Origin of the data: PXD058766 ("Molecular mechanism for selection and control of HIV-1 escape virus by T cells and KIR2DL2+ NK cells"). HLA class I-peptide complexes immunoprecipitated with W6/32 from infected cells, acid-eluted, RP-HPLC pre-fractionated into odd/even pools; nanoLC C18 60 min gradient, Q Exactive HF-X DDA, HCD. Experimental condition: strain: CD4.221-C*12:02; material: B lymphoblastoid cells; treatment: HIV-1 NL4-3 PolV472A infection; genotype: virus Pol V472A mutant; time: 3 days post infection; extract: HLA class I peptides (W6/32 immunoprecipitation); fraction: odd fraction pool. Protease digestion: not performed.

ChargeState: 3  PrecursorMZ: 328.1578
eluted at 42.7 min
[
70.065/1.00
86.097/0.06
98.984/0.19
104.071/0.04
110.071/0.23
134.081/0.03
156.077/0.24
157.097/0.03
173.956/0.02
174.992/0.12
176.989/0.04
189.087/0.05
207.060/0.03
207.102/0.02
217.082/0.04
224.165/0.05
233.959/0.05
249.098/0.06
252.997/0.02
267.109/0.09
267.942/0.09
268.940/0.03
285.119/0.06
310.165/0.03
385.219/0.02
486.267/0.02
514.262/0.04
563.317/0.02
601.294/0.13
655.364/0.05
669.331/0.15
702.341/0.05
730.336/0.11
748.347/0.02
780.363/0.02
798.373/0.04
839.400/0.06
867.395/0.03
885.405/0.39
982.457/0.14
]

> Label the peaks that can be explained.
imm P: 70.065
y7: 885.405
y1: 156.077
imm H: 110.071
y5: 669.331
prec: 982.457
y2-H2O: 267.109
imm L/I: 86.097
y2: 285.119
SE-CO internal: 189.087
SE internal: 217.082
ELRD internal: 514.262
y6: 798.373
y7-H2O: 867.395
a2: 157.097
SELR internal: 486.267
LRD internal: 385.219
y6-H2O: 780.363

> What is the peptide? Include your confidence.
  PSELRDEH, firm, 99%

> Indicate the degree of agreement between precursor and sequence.
Calculation gives m/z 328.1578, hence an error of 0.0 ppm.

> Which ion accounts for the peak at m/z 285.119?
The annotation at m/z 285.119 is y2, which stands for the last 2 residues (EH), charge 1+.

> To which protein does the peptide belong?
Talin-1 (TLN1, Q9Y490, Homo sapiens), residues 2534 to 2541.

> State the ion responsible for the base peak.
You are looking at imm P at m/z 70.065, which corresponds to the immonium ion of proline.